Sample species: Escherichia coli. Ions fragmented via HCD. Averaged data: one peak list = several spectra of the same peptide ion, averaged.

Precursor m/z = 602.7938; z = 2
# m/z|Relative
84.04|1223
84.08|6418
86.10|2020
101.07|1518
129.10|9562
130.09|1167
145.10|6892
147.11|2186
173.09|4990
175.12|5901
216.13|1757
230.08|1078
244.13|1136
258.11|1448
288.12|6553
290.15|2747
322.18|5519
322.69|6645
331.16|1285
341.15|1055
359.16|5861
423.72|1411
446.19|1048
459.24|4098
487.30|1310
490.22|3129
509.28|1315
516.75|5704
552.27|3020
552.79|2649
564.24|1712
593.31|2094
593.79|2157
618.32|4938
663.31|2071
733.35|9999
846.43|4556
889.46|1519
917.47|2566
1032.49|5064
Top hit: TADAIDKAEDR
Conf.: near certain
PTMs: none; Elemental formula: C48H81N15O21; Bonds covered: 9 of 10; Protein: Carbamoyl phosphate synthase large chain (carB, P00968); Residues: 119-129; Order not shown by the fragments: A8-E9
Marked peaks: 84.04 = Imm-E-H2O | 84.08 = Imm-K-NH3 | 86.10 = Imm-L/I | 145.10 = a2+ | 173.09 = b2+ | 175.12 = y1+ | 216.13 = int DK-CO | 244.13 = int DK | 258.11 = int ADA | 288.12 = b3+ | 290.15 = y2+ | 331.16 = a4+ | 341.15 = b4-H2O+ | 359.16 = b4+ | 423.72 = y7++ | 459.24 = y8++ | 490.22 = y4+ | 516.75 = y9++ | 552.27 = y10++ | 593.79 = precursor-H2O++ | 618.32 = y5+ | 733.35 = y6+ | 846.43 = y7+ | 917.47 = y8+ | 1032.49 = y9+